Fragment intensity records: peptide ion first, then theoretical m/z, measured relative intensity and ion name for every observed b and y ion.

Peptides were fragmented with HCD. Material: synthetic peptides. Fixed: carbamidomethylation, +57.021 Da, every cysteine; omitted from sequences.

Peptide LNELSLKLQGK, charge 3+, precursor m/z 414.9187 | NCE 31
147.113	33	y1
204.134	31	y2
228.134	100	b2
357.177	8	b3
387.248	11	y7 2+
443.790	17	y8 2+
445.277	19	y4
508.311	11	y9 2+
565.332	31	y10 2+
573.372	11	y5
686.456	9	y6
773.488	26	y7
886.572	15	y8

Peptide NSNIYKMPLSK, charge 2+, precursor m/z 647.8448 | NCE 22
147.113	26	y1
202.082	42	b2
234.145	35	y2
316.125	47	b3
429.209	47	b4
444.282	58	y4
547.307	52	y9 2+
575.322	29	y5
590.823	47	y10 2+
592.273	13	b5
703.417	25	y6
720.367	9	b6
851.408	29	b7
866.480	100	y7
979.565	17	y8
1061.545	18	b9
1093.607	15	y9
1148.577	13	b10

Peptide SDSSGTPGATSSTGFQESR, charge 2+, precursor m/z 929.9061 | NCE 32
175.119	3	y1
203.066	7	b2
262.151	7	y2
290.098	3	b3
391.194	4	y3
434.152	2	b5
519.252	4	y4
535.199	4	b6
662.810	23	y13 2+
666.321	2	y5
713.334	4	y14 2+
723.342	10	y6
824.390	6	y7
911.422	10	y8
998.454	17	y9
1099.501	22	y10
1170.539	9	y11
1227.560	14	y12
1324.613	100	y13
1425.661	2	y14
1482.682	3	y15

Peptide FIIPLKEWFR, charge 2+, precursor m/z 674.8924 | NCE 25
175.119	2	y1
261.160	78	b2
322.187	1	y2
374.244	13	b3
383.206	1	y5 2+
439.748	1	y6 2+
471.297	1	b4
488.274	81	y7 2+
508.267	4	y3
544.816	47	y8 2+
584.381	1	b5
601.358	3	y9 2+
637.309	5	y4
765.404	6	y5
841.518	1	b7
878.488	3	y6
975.541	100	y7
1027.598	1	b8
1088.625	12	y8
1174.666	1	b9
1201.709	1	y9

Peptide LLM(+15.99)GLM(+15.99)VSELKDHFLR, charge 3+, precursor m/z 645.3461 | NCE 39
175.119	72	y1
227.175	34	b2
288.203	10	y2
374.211	14	b3
408.230	8	y6 2+
431.232	7	b4
435.271	16	y3
464.772	11	y7 2+
544.316	4	b5
572.330	100	y4
572.809	17	y9 2+
622.343	24	y10 2+
624.341	7	b11 2+
687.357	44	y5
695.861	10	y11 2+
752.403	11	y12 2+
780.914	10	y13 2+
815.452	34	y6
928.536	27	y7
1057.579	21	y8
1144.611	54	y9
1243.679	21	y10